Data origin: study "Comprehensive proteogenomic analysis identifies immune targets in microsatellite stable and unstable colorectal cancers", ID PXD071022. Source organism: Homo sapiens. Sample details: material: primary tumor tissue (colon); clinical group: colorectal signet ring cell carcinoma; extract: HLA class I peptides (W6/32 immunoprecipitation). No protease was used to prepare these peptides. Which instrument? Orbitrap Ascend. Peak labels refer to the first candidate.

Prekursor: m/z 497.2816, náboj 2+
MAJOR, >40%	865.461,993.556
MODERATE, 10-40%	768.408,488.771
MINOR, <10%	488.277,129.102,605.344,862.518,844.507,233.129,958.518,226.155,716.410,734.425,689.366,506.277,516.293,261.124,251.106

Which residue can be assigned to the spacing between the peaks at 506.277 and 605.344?
For a gap of 99.067, the match is valine (V), with residue mass 99.068.

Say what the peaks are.
226.155 (b2); 233.129 (internal-PY-CO); 251.106 (y2); 261.124 (internal-PY); 488.277 (precursor-H2O 2+); 488.771 (precursor-NH3 2+); 506.277 (y4); 516.293 (internal-PYVR); 605.344 (y5); 716.410 (internal-PYVRVT); 768.408 (y6); 844.507 (b7); 865.461 (y7); 993.556 (precursor)

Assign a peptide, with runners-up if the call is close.
KPYVRVTM, probability 99%

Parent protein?
Choline-phosphate cytidylyltransferase A (PCYT1A, P49585), residues 57 to 64.

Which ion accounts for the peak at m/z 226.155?
The ion at m/z 226.155 is b2, corresponding to the first 2 residues (KP), charge 1+.

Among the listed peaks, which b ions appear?
b2 and b7.